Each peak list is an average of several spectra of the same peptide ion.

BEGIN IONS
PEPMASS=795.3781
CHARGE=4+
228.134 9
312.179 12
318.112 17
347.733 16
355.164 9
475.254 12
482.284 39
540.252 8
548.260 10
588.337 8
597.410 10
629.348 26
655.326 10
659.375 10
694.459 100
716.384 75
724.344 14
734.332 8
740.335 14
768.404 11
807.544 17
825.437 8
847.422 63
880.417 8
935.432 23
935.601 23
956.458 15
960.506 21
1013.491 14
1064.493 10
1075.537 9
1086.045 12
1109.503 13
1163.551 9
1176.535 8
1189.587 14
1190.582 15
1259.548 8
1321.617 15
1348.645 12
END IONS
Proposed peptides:
1) ADMVAHVFHSVASKYDVMN[Deamidated]DLMSFGIHR | high
Modifications: deamidation on N19 | Explained intensity: 47% | Bond coverage: 12 of 27 | Protein match: Ubiquinone/menaquinone biosynthesis C-methyltransferase UbiE (ubiE, P0A887) | Position in protein: 22-49 | Protein's organism: Escherichia coli
Marked peaks: y2 312.179 | y4 482.284 | y5 629.348 | y6 716.384 | y7 847.422 | y8 960.506 | y9 1075.537 | y10 1190.582 | y11 1321.617 | b3 318.112 | b7 724.344 | b10++ 548.260 | b20+++ 740.335 | b26+++ 956.458

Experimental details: The specimen is from Escherichia coli. Fragmentation = HCD.